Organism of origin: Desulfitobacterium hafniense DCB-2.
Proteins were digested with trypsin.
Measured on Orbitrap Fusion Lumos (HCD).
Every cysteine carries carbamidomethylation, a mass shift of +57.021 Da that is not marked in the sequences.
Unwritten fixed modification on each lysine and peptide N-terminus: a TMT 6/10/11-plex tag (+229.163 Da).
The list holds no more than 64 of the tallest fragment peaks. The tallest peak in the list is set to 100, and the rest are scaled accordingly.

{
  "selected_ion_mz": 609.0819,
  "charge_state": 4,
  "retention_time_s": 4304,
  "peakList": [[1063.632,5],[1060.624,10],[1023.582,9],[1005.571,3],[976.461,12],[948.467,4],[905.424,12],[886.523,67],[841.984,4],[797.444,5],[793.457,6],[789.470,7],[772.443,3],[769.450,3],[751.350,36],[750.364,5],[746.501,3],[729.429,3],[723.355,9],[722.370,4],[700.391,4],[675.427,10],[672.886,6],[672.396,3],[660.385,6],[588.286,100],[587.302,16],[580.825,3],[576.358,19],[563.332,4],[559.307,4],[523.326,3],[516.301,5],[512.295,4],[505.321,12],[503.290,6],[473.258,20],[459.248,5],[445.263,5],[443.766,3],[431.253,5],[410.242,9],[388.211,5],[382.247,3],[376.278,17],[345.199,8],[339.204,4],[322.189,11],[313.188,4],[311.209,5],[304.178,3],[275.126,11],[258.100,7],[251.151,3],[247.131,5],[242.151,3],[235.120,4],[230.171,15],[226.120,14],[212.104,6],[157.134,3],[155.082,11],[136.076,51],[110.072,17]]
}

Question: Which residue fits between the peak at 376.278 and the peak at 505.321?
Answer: A residue mass of 129.043, that of glutamate (E), matches the observed gap of 129.043.

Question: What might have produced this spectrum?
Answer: DQN[Deamidated]YPGAIAIHHPNVAEK 0.95

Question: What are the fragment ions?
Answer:
mz,ion
588.286,b3
886.523,y6
136.076,Imm-Y
751.350,b4
473.258,b2
576.358,y3
376.278,y1
110.072,Imm-H
230.171,intact tag
226.120,internal PGA
976.461,b7
905.424,b6
505.321,y2
275.126,internal HH
155.082,internal PG
322.189,internal AIH
675.427,y4
723.355,a4
1023.582,y7
410.242,internal PGAIA
345.199,b1
789.470,y5
793.457,y13++
672.886,y10++
212.104,internal PN
503.290,y7-H2O++
247.131,internal HH-CO
445.263,a2
459.248,internal AIHH
388.211,internal IHH
512.295,y7++
313.188,internal GAIA
235.120,internal HP
841.984,y14++
948.467,a7
339.204,internal PGAI
580.825,y8++
251.151,internal IH
772.443,y5-NH3
443.766,y6++
729.429,y11++
242.151,internal GAI
523.326,internal PGAIAI
1005.571,y7-H2O